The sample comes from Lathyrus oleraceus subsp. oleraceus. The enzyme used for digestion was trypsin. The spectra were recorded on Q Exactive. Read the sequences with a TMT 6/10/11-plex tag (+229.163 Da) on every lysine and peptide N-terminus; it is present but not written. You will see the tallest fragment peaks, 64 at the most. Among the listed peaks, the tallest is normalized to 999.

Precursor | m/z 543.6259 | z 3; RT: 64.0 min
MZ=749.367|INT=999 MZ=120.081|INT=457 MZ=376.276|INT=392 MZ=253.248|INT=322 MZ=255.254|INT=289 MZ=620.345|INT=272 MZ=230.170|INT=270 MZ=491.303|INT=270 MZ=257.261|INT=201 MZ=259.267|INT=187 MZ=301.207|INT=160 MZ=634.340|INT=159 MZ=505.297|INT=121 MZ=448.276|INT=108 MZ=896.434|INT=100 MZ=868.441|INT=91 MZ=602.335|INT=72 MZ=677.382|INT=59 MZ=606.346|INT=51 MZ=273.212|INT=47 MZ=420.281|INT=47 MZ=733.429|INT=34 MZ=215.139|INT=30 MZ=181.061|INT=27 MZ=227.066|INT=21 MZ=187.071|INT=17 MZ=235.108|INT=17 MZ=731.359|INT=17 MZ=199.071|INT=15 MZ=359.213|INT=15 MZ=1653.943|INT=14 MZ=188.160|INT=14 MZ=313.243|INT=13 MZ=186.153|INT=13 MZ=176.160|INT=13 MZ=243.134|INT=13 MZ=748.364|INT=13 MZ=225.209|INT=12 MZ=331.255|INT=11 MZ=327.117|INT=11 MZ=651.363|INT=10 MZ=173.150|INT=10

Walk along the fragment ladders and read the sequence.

Given a precursor m/z of 543.6259 and a charge of 3+, the neutral mass equals 1627.856 Da.

y series | from C-terminus | start H2O + H+ (19.018):
y1 376.276: +357.258 = K(+229.16)
y2 491.303: +115.027 = D
y3 620.345: +129.042 = E
y4 733.429: +113.084 = L/I
Delta (MH+ - last y): 895.43 = residues not identified by this step

From a start of one proton (1.007), the b ions read from the N-terminal end:
b1 301.207: +300.200 = A with the terminal +229.16
b2 448.276: +147.069 = F
b3 505.297: +57.021 = G
b4 634.340: +129.043 = E
b5 749.367: +115.027 = D
b6 896.434: +147.067 = F

Result: AFGEDFLEDK, 1627.850 Da (calculated). The masses do not tell L from I, so that choice is not read from the ladders.

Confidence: firm
Ions assigned:
ion	m/z
y1	376.276
y2	491.303
y3	620.345
y4	733.429
b1	301.207
b2	448.276
b3	505.297
b4	634.340
b5	749.367
b6	896.434
y3-H2O	602.335
b5-H2O	731.359
a1	273.212
a2	420.281
a4	606.346
a6	868.441
int(GE)	187.071
int(LE-CO)	215.139
int(LE)	243.134
imm(F)	120.081
intact tag	230.170